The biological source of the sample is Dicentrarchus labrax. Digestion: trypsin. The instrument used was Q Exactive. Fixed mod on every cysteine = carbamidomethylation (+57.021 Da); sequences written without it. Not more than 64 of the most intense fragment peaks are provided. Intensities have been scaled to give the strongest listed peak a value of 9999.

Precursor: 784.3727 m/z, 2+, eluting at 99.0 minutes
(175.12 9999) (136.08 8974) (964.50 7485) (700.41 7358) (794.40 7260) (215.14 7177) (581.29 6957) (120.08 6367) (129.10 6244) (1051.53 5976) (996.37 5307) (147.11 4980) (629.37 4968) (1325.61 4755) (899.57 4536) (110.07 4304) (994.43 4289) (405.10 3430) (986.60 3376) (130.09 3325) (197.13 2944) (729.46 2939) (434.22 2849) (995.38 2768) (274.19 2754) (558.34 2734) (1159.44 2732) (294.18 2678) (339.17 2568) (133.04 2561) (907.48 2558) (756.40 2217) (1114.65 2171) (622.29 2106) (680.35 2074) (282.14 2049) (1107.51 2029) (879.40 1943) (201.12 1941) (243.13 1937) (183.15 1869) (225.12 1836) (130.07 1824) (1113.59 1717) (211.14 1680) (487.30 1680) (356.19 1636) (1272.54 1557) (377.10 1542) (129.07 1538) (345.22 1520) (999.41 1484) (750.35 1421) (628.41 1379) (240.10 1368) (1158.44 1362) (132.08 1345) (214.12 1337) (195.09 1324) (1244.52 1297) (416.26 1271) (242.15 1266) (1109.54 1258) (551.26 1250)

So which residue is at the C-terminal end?
It is arginine (R).

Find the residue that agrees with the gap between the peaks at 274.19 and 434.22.
A difference of 160.03 is observed; it matches cysteine (C) with carbamidomethylation, residue mass 160.03.

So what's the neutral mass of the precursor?
The value is 1566.731 Da, the product of (m/z − 1.00728) and 2.

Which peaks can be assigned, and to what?
F immonium 120.08
C(cam) immonium 133.04
y1+ 175.12
a2+ 215.14
b2-H2O+ 225.12
b2+ 243.13
y2+ 274.19
b3-H2O+ 282.14
b4-H2O+ 339.17
y3+ 434.22
y4+ 581.29
y5+ 680.35
y6+ 794.40
y7+ 907.48
y8+ 964.50
y9+ 1051.53
y12+ 1325.61

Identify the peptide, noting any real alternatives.
1) EIGGCSGLNVFCVR (prob. 0.99)

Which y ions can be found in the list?
y1, y2, y3, y4, y5, y6, y7, y8, y9 and y12.

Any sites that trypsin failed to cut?
Missed sites: 0.